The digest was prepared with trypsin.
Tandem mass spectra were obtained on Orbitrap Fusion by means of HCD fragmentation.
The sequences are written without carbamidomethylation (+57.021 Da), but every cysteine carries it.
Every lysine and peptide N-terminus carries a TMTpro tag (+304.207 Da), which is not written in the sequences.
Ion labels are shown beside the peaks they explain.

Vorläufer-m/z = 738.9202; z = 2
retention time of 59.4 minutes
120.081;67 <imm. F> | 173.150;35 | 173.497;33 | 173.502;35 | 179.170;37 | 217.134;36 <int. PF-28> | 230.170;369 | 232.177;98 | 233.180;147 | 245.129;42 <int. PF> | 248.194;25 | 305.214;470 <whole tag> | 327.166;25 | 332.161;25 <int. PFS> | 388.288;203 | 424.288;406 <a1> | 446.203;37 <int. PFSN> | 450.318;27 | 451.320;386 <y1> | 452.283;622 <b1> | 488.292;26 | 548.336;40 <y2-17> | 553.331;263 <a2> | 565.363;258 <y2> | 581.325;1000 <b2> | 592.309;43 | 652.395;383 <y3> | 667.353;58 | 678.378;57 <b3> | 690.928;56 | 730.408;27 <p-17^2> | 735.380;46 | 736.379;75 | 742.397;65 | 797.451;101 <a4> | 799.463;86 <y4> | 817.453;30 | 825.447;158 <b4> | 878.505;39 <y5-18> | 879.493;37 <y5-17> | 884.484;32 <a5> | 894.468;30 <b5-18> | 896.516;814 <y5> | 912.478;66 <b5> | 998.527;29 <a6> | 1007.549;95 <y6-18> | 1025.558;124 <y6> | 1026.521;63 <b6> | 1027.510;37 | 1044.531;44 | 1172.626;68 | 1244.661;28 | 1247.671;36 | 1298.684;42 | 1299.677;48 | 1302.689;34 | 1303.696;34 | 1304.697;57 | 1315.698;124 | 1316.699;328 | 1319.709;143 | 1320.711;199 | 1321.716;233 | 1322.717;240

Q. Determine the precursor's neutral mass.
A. 1475.826 Da; that is (m/z − 1.00728) times 2.

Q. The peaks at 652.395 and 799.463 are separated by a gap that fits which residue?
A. The residue mass of phenylalanine (F) is 147.068, which matches the gap of 147.068.

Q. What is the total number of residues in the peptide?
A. 7 residues in total.

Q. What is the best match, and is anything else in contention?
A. FEPFSNK
Confidence: secure, 99%

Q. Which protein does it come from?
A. Calreticulin (Calr, P18418), residues 81 to 87.

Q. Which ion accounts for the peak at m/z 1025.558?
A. m/z 1025.558 is assigned as y6, that is, the last 6 residues (EPFSNK), charge 1+.

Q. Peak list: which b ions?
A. b1, b2, b3, b4, b5 and b6.

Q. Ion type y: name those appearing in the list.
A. y1, y2, y3, y4, y5 and y6.